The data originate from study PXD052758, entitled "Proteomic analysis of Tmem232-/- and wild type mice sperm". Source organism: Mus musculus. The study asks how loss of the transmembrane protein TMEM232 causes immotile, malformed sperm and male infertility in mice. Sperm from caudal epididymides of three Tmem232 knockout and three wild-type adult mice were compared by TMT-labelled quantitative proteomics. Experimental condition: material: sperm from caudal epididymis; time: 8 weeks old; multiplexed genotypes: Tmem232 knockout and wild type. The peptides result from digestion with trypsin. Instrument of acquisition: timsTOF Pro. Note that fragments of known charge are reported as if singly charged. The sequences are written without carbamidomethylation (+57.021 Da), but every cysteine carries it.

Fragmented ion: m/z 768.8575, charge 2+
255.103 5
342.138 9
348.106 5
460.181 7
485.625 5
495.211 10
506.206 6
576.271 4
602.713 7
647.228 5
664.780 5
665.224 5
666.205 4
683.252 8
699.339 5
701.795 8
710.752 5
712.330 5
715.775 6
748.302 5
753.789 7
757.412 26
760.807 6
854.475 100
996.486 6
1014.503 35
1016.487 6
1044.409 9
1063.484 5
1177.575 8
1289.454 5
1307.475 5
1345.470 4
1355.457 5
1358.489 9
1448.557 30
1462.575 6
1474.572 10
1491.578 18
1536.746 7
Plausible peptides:
  GTNSYCPPQGTINK [0.90]
PTMs: only the fixed ones | Elemental formula: C64H101N19O23S | Mass error: -2.2 ppm | Bond coverage: 4 of 13 | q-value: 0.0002 | Taxon: Mus musculus | Stretches of unproven order: G1-S4, P8-K14
Identified fragments:
y7: 757.41
y8: 854.48
y9: 1014.50
y10: 1177.58
b6: 683.25
y9-H2O: 996.49
b4-H2O: 342.14
b6-H2O: 665.22
b10-H2O: 1044.41